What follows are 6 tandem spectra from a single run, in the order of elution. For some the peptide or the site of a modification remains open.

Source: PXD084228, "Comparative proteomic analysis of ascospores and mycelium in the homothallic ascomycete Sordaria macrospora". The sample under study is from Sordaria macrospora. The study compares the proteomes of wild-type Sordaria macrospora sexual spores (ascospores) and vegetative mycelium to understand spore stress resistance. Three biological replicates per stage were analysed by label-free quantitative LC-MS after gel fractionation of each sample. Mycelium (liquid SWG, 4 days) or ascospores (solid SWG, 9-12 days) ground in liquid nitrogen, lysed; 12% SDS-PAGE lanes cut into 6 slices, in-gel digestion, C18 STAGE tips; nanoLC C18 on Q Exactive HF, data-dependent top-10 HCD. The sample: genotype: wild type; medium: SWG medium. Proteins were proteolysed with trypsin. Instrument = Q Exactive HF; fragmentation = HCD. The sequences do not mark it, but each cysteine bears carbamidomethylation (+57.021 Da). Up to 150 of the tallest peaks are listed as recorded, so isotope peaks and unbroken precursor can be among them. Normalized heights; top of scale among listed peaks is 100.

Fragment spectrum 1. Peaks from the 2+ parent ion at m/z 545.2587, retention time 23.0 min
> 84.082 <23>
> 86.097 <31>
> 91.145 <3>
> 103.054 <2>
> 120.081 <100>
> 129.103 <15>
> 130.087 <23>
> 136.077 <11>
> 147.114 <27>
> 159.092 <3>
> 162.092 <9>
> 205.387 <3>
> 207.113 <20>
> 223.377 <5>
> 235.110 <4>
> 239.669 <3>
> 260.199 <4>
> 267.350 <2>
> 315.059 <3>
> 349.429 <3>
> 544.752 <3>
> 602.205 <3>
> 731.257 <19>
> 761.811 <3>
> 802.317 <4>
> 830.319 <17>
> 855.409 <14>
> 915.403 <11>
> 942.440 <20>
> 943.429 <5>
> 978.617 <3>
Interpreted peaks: [(147.114, "y1+ +K"), (260.199, "y2+ +I"), (855.409, "y7+"), (942.440, "y8+ +S"), (235.110, "b2+ +FS"), (602.205, "b5+ +TE(na)D"), (731.257, "b6+ +E"), (830.319, "b7+ +V"), (129.103, "y1-H2O+"), (130.087, "y1-NH3+"), (207.113, "a2+"), (84.082, "imm(K-NH3)"), (86.097, "imm(L/I)"), (120.081, "imm(F)")]
Proposed peptide: FSTEDEVIK with a sodium ion in place of a proton (+21.982 Da); the site is not settled [90%]
Taxon: Sordaria macrospora

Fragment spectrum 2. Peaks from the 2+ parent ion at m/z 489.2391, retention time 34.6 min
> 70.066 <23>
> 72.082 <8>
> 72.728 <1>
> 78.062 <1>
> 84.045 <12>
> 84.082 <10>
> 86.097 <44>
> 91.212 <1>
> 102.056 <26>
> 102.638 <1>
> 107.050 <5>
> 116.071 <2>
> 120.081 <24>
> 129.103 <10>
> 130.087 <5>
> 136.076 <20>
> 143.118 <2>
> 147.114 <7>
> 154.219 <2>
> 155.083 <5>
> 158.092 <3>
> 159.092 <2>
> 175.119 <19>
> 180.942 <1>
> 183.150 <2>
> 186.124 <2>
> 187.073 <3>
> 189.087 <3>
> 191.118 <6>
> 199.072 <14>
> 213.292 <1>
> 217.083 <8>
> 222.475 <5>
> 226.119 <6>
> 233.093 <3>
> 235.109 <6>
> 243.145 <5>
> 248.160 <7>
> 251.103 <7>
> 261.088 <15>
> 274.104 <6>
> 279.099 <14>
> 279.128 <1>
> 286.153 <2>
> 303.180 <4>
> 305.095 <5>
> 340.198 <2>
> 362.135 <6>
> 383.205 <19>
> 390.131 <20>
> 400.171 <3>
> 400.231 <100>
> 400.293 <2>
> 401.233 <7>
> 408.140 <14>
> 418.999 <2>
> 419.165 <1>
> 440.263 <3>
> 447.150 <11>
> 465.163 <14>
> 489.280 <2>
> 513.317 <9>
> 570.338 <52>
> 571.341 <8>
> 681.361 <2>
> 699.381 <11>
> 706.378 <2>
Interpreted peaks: [(175.119, "y1+ +R"), (303.180, "y3+ +GA"), (400.231, "y4+ +P"), (513.317, "y5+ +L"), (570.338, "y6+ +G"), (699.381, "y7+ +E"), (279.099, "b2+ +(fo)-YS"), (408.140, "b3+ +E"), (465.163, "b4+ +G"), (158.092, "y1-NH3+"), (286.153, "y3-NH3+"), (383.205, "y4-NH3+"), (681.361, "y7-H2O+"), (261.088, "b2-H2O+"), (390.131, "b3-H2O+"), (447.150, "b4-H2O+"), (251.103, "a2+"), (155.083, "PG internal"), (187.073, "EG internal"), (189.087, "SE-CO internal"), (199.072, "SE-H2O internal"), (217.083, "SE internal"), (226.119, "PGA internal"), (274.104, "SEG internal"), (70.066, "imm(P)"), (84.045, "imm(E-H2O)"), (86.097, "imm(L/I)"), (102.056, "imm(E)"), (136.076, "imm(Y)"), (401.233, "y4+ isotope"), (571.341, "y6+ isotope")]
Proposed peptide: (fo)-YSEGLPGAR [90%]
Theoretical neutral mass: 976.4614 Da
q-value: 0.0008
Taxon: Sordaria macrospora

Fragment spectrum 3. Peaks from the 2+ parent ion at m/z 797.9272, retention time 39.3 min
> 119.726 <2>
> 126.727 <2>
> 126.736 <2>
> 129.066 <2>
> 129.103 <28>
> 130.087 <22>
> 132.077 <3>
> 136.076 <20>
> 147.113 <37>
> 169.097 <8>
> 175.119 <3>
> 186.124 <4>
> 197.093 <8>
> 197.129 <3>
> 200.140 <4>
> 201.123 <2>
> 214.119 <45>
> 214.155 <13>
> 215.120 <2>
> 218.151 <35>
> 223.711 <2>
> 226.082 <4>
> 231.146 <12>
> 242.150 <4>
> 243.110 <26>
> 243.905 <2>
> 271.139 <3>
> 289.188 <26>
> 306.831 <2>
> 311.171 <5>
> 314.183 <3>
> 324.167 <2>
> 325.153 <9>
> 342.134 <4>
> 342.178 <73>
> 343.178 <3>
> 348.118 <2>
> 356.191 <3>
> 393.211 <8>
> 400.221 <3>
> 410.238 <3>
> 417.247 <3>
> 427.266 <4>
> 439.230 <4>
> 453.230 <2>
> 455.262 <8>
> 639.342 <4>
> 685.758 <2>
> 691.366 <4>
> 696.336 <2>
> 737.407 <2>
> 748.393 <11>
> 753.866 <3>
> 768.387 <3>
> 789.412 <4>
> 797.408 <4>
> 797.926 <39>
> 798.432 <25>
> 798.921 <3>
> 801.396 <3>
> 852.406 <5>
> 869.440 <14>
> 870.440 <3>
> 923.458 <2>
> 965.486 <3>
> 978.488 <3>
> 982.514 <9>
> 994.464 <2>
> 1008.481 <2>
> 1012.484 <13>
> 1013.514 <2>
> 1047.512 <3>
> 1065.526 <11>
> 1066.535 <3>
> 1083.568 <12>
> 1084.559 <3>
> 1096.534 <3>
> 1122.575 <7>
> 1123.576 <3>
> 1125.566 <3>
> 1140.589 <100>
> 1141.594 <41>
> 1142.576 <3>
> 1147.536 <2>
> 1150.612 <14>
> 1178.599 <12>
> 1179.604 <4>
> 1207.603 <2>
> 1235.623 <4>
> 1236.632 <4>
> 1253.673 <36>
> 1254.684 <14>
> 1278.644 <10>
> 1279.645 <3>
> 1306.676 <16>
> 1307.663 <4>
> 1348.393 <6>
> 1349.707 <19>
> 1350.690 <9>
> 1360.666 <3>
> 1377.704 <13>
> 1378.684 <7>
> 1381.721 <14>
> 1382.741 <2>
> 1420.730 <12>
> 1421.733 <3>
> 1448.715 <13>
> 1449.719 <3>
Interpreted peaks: [(147.113, "y1+ +K"), (218.151, "y2+ +A"), (289.188, "y3+ +A"), (417.247, "y4+ +Q"), (768.387, "y7+ +E(na)SI"), (869.440, "y8+ +T"), (982.514, "y9+ +L"), (1083.568, "y10+ +T"), (1140.589, "y11+ +G"), (1253.673, "y12+ +I"), (1381.721, "y13+ +Q"), (691.366, "y13++"), (748.393, "y14++ +N"), (214.119, "b2+ +VN"), (342.178, "b3+ +Q"), (455.262, "b4+ +I"), (978.488, "b9+"), (1065.526, "b10+ +S"), (1178.599, "b11+ +I"), (1306.676, "b12+ +Q"), (1377.704, "b13+ +A"), (129.103, "y1-H2O+"), (130.087, "y1-NH3+"), (200.140, "y2-H2O+"), (201.123, "y2-NH3+"), (400.221, "y4-NH3+"), (852.406, "y8-NH3+"), (965.486, "y9-NH3+"), (1122.575, "y11-H2O+"), (197.093, "b2-NH3+"), (324.167, "b3-H2O+"), (325.153, "b3-NH3+"), (1047.512, "b10-H2O+"), (1360.666, "b13-NH3+"), (186.124, "a2+"), (314.183, "a3+"), (427.266, "a4+"), (1150.612, "a11+"), (1349.707, "a13+"), (789.412, "precursor-NH3++"), (797.926, "precursor++"), (214.155, "QI-CO internal"), (242.150, "QI internal"), (243.110, "NQ internal"), (271.139, "QAA internal"), (356.191, "NQI internal"), (215.120, "b2+ isotope"), (343.178, "b3+ isotope"), (798.432, "precursor++ isotope"), (870.440, "y8+ isotope"), (1066.535, "b10+ isotope"), (1123.576, "y11-H2O+ isotope"), (1141.594, "y11+ isotope"), (1179.604, "b11+ isotope"), (1254.684, "y12+ isotope")]
Proposed peptide: VNQIGTLTESIQAAK and a sodium ion in place of a proton (+21.982 Da), position not fixed by the fragments [90%]
Taxon: Sordaria macrospora

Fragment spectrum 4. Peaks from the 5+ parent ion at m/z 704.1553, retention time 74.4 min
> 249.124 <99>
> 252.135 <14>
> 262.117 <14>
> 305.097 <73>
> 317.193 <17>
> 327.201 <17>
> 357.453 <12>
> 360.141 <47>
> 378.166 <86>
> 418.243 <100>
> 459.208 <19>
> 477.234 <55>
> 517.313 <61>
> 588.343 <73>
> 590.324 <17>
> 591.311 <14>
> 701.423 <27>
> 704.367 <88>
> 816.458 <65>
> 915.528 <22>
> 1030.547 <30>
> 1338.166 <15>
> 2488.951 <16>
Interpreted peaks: [(317.193, "y3+ +AAR"), (418.243, "y4+ +T"), (517.313, "y5+ +V"), (588.343, "y6+ +A"), (701.423, "y7+ +L"), (816.458, "y8+ +D"), (915.528, "y9+ +V"), (1030.547, "y10+ +D"), (249.124, "b2+ +TF"), (378.166, "b3+ +E"), (477.234, "b4+ +V"), (590.324, "b5+ +I"), (327.201, "VIN internal"), (360.141, "TEE internal"), (459.208, "TEEV internal")]
Proposed peptide: TFEVINPATEEVICSVHEATEKDVDLAVTAAR picked at isotope +2 [70%]; else TFEVIN(deam)PATEEVICSVHEATEKDVDLAVTAAR picked at isotope +1 [20%]
Taxon: Sordaria macrospora

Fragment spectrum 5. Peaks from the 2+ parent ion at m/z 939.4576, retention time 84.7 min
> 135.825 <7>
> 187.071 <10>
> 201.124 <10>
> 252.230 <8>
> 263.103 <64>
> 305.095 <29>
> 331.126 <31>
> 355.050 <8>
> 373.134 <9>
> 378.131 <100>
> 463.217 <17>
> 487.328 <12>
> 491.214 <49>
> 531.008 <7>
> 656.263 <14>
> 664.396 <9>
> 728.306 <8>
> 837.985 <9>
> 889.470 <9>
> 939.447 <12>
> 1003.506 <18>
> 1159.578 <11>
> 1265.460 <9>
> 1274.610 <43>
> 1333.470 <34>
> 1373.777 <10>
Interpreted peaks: [(487.328, "y4+"), (889.470, "y8+"), (1003.506, "y9+ +N"), (1159.578, "y11+ +GV"), (1274.610, "y12+ +D"), (263.103, "b2+ +(fo)-YA"), (378.131, "b3+ +D"), (491.214, "b4+ +L"), (463.217, "a4+"), (187.071, "AD internal"), (331.126, "NDT internal")]
Proposed peptide: (fo)-YADLIDGVNDTADNLLK [90%]
Theoretical neutral mass: 1876.9054 Da
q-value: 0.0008
Taxon: Sordaria macrospora

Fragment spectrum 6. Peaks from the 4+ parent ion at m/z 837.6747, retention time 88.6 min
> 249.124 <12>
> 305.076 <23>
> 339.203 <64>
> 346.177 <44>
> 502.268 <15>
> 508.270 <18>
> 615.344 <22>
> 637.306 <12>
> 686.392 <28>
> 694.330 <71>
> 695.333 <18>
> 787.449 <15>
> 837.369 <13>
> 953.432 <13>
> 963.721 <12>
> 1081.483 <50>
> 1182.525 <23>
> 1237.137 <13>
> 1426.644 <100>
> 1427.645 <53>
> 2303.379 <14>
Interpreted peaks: [(508.270, "y3+ +WFR"), (637.306, "y4+ +E"), (694.330, "y5+ +G"), (953.432, "y7+ +CV"), (1081.483, "y9+ +GA"), (1182.525, "y10+ +T"), (1426.644, "y12+ +PF"), (346.177, "b3-H2O+"), (615.344, "b6-H2O+"), (686.392, "b7-H2O+"), (787.449, "b8-H2O+"), (249.124, "FT internal"), (339.203, "PLQ internal"), (695.333, "y5+ isotope"), (1427.645, "y12+ isotope")]
Proposed peptide: YSIVVAATASEAAPLQYLAPFTGACVGEWFR picked at isotope +2 [55%]